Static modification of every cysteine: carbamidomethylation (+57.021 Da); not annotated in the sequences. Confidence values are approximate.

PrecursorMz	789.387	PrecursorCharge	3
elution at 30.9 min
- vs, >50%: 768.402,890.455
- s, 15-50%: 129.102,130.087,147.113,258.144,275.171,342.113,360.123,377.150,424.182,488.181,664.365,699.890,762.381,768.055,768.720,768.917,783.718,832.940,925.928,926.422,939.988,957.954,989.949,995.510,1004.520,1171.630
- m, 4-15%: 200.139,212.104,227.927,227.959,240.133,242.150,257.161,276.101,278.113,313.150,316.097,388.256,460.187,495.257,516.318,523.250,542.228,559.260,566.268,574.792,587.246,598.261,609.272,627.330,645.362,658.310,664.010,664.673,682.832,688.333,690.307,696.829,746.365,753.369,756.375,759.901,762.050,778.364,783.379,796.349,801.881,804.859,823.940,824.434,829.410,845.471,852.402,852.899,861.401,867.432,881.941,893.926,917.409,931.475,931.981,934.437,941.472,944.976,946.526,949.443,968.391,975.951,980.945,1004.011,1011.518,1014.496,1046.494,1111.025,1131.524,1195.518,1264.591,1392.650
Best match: [Gln->pyro-Glu]-QTM[Oxidation]QVDEHARPQTSLEQLQK, probability 99%
Modified residues: cyclisation to pyroglutamate on the N-terminus and oxidation on M3
Theoretical neutral mass: 2365.1332 Da
Matched intensity: 68%
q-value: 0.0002
Residues the ladder does not order: Q1-M3, E7-H8, P11-Q12
Identified fragments: y1-H2O (129.102), y1-NH3 (130.087), y1 (147.113), int. QL (242.150), y2-H2O (257.161), y2-NH3 (258.144), y2 (275.171), int. M[Oxidation]Q (276.101), b3-H2O (342.113), b3 (360.123), int. TM[Oxidation]Q (377.150), y3 (388.256), b4-CH4SO (424.182), a4 (460.187), b4 (488.181), y4 (516.318), b5-CH4SO (523.250), b5 (587.246), b10(2+) (598.261), y5 (645.362), y11(2+) (664.365), y12(2+) (699.890), y13-NH3(2+) (759.901), precursor-CH4SO(3+) (768.055), precursor-H2O(3+) (783.379), precursor-NH3(3+) (783.718), b14-NH3(2+) (796.349), b14(2+) (804.859), y14-H2O(2+) (823.940), y14-NH3(2+) (824.434), y14(2+) (832.940), y7 (845.471), b15-H2O(2+) (852.402), b15-H2O(2+) isotope (852.899), b15(2+) (861.401), y15-NH3(2+) (881.941), y15(2+) (890.455), b16-NH3(2+) (917.409), b16(2+) (925.928), b16(2+) isotope (926.422), y16-NH3(2+) (931.475), y16-NH3(2+) isotope (931.981), y16(2+) (939.988), y8 (946.526), b17-H2O(2+) (980.945), b17(2+) (989.949), y17-NH3(2+) (995.510), y17(2+) (1004.011), y17(2+) isotope (1004.520), b18(2+) (1046.494), b10-CH4SO (1131.524), y10 (1171.630), b10 (1195.518)

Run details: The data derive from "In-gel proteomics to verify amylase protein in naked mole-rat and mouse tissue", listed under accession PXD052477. The study's record names Mus musculus and Heterocephalus glaber. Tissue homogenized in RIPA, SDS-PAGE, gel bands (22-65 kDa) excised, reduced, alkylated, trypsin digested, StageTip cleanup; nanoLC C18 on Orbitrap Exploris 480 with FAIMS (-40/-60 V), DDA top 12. Recorded for this sample: extract: in-gel tryptic digest. Proteolysis was carried out with trypsin. Instrument used: Orbitrap Exploris 480. Fragmentation used: HCD.